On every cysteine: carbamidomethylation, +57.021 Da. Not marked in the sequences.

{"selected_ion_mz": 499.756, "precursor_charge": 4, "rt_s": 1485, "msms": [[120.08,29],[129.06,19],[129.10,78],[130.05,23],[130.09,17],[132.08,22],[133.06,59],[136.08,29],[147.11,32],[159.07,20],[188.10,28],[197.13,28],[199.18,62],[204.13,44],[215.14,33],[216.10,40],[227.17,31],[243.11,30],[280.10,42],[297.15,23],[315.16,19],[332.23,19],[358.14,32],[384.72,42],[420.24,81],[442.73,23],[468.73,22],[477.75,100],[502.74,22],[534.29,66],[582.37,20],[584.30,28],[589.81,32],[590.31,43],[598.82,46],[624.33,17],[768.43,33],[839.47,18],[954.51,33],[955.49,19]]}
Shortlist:
  LINQDSEELDAGEHLKGK, near certain
PTMs: none
Chemical formula: C84H138N24O32
Theoretical neutral mass: 1994.9909 Da
Matched intensity: 64%
Backbone bonds with an ion: 11 of 17
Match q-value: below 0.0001
Protein match: protein-disulfide reductase (CELE_R05H5.3, Q21763)
Neutral mass: 1994.995 Da
Order not fixed by the main ion series: N3-D5, S6-E7, G12-E13, H14-L15
Interpreted peaks: 147.11 [y1 +K] | 204.13 [y2 +G] | 332.23 [y3 +K] | 582.37 [y5 +HL] | 768.43 [y7 +GE] | 384.72 [y7²⁺] | 839.47 [y8 +A] | 420.24 [y8²⁺] | 954.51 [y9 +D] | 477.75 [y9²⁺] | 534.29 [y10²⁺ +L] | 598.82 [y11²⁺ +E] | 227.17 [b2 +LI] | 584.30 [b5 +NQD] | 129.10 [y1-H2O] | 130.09 [y1-NH3] | 589.81 [y11-H2O²⁺] | 590.31 [y11-NH3²⁺] | 199.18 [a2] | 129.06 [AG internal] | 243.11 [NQ internal] | 358.14 [NQD internal]

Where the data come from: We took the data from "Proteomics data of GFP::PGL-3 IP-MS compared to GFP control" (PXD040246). Sampled organism(s): Caenorhabditis elegans. Protease: trypsin. Mass spectrometer Orbitrap Exploris 480, fragmentation HCD.